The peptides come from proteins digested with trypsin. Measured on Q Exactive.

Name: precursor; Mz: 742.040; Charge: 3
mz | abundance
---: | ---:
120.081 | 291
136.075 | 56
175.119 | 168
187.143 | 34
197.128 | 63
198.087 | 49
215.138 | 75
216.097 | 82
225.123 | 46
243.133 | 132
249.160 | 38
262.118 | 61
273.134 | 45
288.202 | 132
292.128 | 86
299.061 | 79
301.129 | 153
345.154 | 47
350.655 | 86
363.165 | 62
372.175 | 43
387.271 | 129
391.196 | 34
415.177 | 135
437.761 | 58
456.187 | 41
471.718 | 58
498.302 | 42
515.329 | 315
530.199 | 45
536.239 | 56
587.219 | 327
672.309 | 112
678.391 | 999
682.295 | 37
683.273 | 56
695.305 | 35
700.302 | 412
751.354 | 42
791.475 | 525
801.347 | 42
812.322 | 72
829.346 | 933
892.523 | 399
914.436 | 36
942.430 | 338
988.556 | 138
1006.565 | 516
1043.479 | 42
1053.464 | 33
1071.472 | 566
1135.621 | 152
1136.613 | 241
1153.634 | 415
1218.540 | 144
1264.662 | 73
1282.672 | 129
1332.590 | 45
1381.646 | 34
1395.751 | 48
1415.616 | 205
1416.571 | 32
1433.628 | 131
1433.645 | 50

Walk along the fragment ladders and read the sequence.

The precursor ion (m/z 742.040, charge 3+) has a neutral mass of 2223.098 Da.

y ions read from the C-terminal end; the starting point is water plus a proton (19.018):
y1 175.119: +156.101 = R
y2 288.202: +113.083 = L/I
y3 387.271: +99.069 = V
y4 515.329: +128.058 = Q
y5 678.391: +163.062 = Y
y6 791.475: +113.084 = L/I
y7 892.523: +101.048 = T
y8 1006.565: +114.042 = N
y9 1153.634: +147.069 = F
y10 1282.672: +129.038 = E
y11 1395.751: +113.079 = L/I
Gap from the last y ion to MH+: 828.35 = an open gap

b series from the N-terminal end, starting value H+ (1.007):
b2 301.129: +300.122 = a gap that fits H + Y, or N + W (order open)
b4 530.199: +229.070 = a gap that fits D + N (order open)
b5 587.219: +57.020 = G
b6 700.302: +113.083 = L/I
b7 829.346: +129.044 = E
b8 942.430: +113.084 = L/I
b9 1071.472: +129.042 = E
b10 1218.540: +147.068 = F
b11 1332.590: +114.050 = N
b12 1433.628: +101.038 = T

Combined: (300.122 Da)(229.070 Da)GLELEFNTLYQVLR. These steps give only the mass of each gap. Mass does not tell L from I, so L stands for either.

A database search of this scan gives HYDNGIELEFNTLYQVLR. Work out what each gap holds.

300.122 Da is HY, whose residues add up to 300.122.
229.070 Da is DN, whose residues add up to 229.070.
The whole peptide comes to 2223.096 Da, against 2223.098 measured.

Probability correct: 99%
Labelled peaks:
678.391	y5+
829.346	b7+
1071.472	b9+
791.475	y6+
1006.565	y8+
1153.634	y9+
700.302	b6+
892.523	y7+
942.430	b8+
587.219	b5+
515.329	y4+
120.081	imm F
1136.613	y9-NH3+
1415.616	b12-H2O+
175.119	y1+
301.129	b2+
1135.621	y9-H2O+
1218.540	b10+
988.556	y8-H2O+
415.177	b7++
288.202	y2+
243.133	int. IE
1433.628	b12+
1282.672	y10+
387.271	y3+
672.309	a6+
350.655	b6++
292.128	int. YQ
216.097	int. NT
215.138	int. TL
1264.662	y10-H2O+
812.322	b7-NH3+
197.128	int. TL-H2O
363.165	int. FNT
262.118	int. FN
471.718	b8++
437.761	y7-H2O++
536.239	b9++
136.075	imm Y
683.273	b6-NH3+
198.087	int. NT-H2O
1395.751	y11+
345.154	int. FNT-H2O
225.123	int. IE-H2O
530.199	b4+
273.134	a2+
1332.590	b11+
372.175	int. ELE
1043.479	a9+
801.347	a7+
498.302	y4-NH3+
682.295	b6-H2O+
914.436	a8+
187.143	int. TL-CO
391.196	int. YQV
1053.464	b9-H2O+